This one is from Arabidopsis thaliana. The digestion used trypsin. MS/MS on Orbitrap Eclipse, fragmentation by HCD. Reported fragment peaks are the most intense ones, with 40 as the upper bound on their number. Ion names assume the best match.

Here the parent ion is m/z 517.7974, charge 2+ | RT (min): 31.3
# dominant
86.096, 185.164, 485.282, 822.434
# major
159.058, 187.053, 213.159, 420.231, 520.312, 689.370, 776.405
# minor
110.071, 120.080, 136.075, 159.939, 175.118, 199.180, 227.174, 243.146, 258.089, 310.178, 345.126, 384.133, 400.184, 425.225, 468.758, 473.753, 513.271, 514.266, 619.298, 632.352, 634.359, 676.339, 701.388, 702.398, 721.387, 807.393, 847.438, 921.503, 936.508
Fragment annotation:
310.178	y2 +YK
520.312	y4 +PL
634.359	y5 +N
721.387	y6 +S
822.434	y7 +T
921.503	y8 +V
213.159	b2 +IV
185.164	a2
400.184	int(TSNP)
86.096	imm(L/I)
136.075	imm(Y)
Top hit: IVTSNPLYK (99%)
Mods: none
Formula: C48H79N11O14
Calculated monoisotopic mass: 1033.5808 Da
Precursor mass error: -0.5 ppm
Intensity explained: 50%